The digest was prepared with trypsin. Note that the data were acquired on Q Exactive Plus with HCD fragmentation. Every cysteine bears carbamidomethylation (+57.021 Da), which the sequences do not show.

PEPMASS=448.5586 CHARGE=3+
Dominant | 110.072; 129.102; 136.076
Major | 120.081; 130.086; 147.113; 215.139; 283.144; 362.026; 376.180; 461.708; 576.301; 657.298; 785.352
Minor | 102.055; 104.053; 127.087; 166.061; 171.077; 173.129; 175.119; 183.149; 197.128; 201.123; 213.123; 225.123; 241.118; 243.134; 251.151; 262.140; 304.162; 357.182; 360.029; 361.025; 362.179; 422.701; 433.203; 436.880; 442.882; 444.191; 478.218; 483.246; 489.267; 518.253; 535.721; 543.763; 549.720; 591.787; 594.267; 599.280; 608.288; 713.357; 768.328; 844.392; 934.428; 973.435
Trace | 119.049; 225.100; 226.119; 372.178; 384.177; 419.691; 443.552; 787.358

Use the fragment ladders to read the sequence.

The precursor ion at m/z 448.5586 carries charge 3+, so its neutral mass is 1342.654 Da.

Series: y; read from: C-terminus; start: water plus a proton (19.018):
y1 147.113: +128.095 = K
y2 262.140: +115.027 = D
y3 376.180: +114.040 = N
y4 489.267: +113.087 = L/I
y5 576.301: +87.034 = S
y6 713.357: +137.056 = H
y7 844.392: +131.035 = M
y8 973.435: +129.043 = E
Going from the last y ion to the whole peptide (MH+): 370.23 = an unresolved gap

Reading, N- to C-terminus: [370.23]EMHSLNDK (unresolved stretches are given as masses). Each L may be isoleucine.

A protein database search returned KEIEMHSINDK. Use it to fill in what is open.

Gap 370.23 -> KEI (370.222)
The peptide's calculated mass is 1342.655 Da.

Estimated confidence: high
Peak assignments:
y1	147.113
y2	262.140
y3	376.180
y4	489.267
y5	576.301
y6	713.357
y6++	357.182
y7	844.392
y7++	422.701
y8	973.435
y9++	543.763
y10++	608.288
b10++	599.280
y1-H2O	129.102
y1-NH3	130.086
y8-H2O++	478.218
b2-NH3	241.118
b4-NH3	483.246
b7-NH3++	419.691
prec-NH3+++	442.882
int(EIE)	372.178
imm. E	102.055
imm. M	104.053
imm. H	110.072